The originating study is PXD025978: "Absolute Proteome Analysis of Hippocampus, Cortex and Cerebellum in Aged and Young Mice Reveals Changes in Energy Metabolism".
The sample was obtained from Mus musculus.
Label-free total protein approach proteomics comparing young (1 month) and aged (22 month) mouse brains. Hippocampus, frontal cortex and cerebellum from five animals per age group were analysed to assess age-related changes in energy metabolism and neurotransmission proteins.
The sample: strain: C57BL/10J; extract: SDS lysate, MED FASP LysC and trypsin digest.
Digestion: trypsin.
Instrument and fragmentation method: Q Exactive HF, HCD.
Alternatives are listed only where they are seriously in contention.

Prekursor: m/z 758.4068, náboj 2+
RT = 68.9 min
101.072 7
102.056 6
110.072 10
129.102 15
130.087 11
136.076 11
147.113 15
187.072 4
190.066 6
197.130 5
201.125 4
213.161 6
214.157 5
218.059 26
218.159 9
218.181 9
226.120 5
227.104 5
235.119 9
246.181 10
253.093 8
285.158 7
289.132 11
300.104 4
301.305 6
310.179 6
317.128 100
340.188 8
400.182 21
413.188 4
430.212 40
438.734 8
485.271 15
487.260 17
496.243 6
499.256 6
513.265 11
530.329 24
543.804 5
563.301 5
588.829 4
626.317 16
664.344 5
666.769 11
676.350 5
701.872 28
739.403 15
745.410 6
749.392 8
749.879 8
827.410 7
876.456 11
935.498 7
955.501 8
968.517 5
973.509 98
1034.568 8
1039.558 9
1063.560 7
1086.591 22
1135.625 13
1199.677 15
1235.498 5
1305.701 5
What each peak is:
147.113 → y1 +K
310.179 → y2 +Y
626.317 → y6
739.403 → y7 +I
876.456 → y8 +H
438.734 → y8 2+
973.509 → y9 +P
487.260 → y9 2+
1086.591 → y10 +L
543.804 → y10 2+
1199.677 → y11 +I
218.059 → b2 +NC
317.128 → b3 +V
430.212 → b4 +I
129.102 → y1-H2O
130.087 → y1-NH3
955.501 → y9-H2O
300.104 → b3-NH3
413.188 → b4-NH3
676.350 → b13-H2O 2+
190.066 → a2
289.132 → a3
749.392 → parent-H2O 2+
213.161 → internal VI
235.119 → internal PH
110.072 → imm. H
136.076 → imm. Y
Sequence: NCVILPHIGSATYK
Match probability: 0.90
Modifications: none; Elemental formula: C68H110N18O19S; Calculated mass: 1514.7915 Da; Intensity explained: 61%; Bonds covered: 9 of 13; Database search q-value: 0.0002; Measured neutral mass: 1514.799 Da
Probable second peptide in the scan: GELAAREIQAVTGNSQVFVRK, 3+, precursor 758.42. Ions: b2 187.072, b9 968.517, y9 1034.568, b10 1039.558, y10 1135.625